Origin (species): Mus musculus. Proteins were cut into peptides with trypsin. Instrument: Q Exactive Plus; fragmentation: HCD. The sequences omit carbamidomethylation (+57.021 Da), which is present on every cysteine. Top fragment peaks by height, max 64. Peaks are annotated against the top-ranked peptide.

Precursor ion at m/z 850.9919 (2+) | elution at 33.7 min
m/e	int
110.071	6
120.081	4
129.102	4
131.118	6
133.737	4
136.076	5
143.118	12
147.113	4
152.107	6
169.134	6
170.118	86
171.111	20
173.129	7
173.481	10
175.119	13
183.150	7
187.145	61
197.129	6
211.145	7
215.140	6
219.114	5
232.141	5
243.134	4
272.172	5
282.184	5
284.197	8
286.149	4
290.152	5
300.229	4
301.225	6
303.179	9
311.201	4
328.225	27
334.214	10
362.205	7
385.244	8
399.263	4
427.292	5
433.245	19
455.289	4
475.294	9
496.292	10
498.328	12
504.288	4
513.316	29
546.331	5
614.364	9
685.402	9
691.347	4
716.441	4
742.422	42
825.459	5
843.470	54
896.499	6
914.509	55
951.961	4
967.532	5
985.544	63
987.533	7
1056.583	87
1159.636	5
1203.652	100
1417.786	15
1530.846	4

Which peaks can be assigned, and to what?
175.119,y1 +R
232.141,y2 +G
303.179,y3 +A
513.316,y5 +PI
614.364,y6 +T
685.402,y7 +A
742.422,y8 +G
843.470,y9 +T
914.509,y10 +A
985.544,y11 +A
1056.583,y12 +A
1203.652,y13 +F
1417.786,y14 +K(hib)
171.111,b2 +AV
284.197,b3 +L
498.328,b4 +K(hib)
716.441,b6 +FA
286.149,y3-NH3
496.292,y5-NH3
825.459,y9-H2O
896.499,y10-H2O
967.532,y11-H2O
143.118,a2
183.150,internal PI-CO
211.145,internal PI
219.114,internal FA
282.184,internal PIA
290.152,internal FAA
300.229,internal LK(hib)-CO
328.225,internal LK(hib)
427.292,internal VLK(hib)
433.245,internal K(hib)FA
475.294,internal LK(hib)F
546.331,internal LK(hib)FA
120.081,imm(F)

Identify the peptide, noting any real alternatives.
AVLK(hib)FAAATGATPIAGR (highly likely)

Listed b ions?
b2, b3, b4 and b6.

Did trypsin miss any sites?
Missed cleavages: none.

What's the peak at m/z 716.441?
At m/z 716.441 the ion is b6, which denotes the first 6 residues (AVLKFA), charge 1+.